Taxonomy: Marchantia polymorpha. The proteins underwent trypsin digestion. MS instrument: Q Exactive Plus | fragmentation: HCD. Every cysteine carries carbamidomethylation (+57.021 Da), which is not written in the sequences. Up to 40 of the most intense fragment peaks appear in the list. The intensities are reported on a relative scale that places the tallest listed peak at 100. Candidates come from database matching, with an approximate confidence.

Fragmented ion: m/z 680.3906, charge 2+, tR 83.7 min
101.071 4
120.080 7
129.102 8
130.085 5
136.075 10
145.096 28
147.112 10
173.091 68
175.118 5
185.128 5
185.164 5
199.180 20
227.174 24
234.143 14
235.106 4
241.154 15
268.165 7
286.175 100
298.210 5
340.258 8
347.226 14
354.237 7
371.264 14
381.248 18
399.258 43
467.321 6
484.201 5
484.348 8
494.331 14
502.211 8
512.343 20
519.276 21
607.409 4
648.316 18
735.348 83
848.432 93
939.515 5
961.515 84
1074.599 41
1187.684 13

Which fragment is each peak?
147.11  y1
234.14  y2
347.23  y3
519.28  y5
648.32  y6
735.35  y7
848.43  y8
961.52  y9
1074.60  y10
1187.68  y11
173.09  b2
286.18  b3
399.26  b4
512.34  b5
129.10  y1-H2O
130.09  y1-NH3
268.17  b3-H2O
381.25  b4-H2O
494.33  b5-H2O
607.41  b6-H2O
145.10  a2
371.26  a4
484.35  a5
185.13  internal AL
199.18  internal LL-CO
227.17  internal LL
298.21  internal ALL
340.26  internal LLL

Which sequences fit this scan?
TALLLLSEGDLSK
Match probability: 0.99

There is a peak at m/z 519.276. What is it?
The signal at m/z 519.276 is annotated y5: the last 5 residues (GDLSK), charge 1+.

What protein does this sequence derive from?
Uncharacterized protein (AXG93_4620s1150, A0A176VY70), residues 114 to 126 (other genes whose proteins hold it: 1).

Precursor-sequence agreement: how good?
With a calculated m/z of 680.3901, the error comes to +0.7 ppm.

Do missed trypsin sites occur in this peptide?
Missed cleavages: none.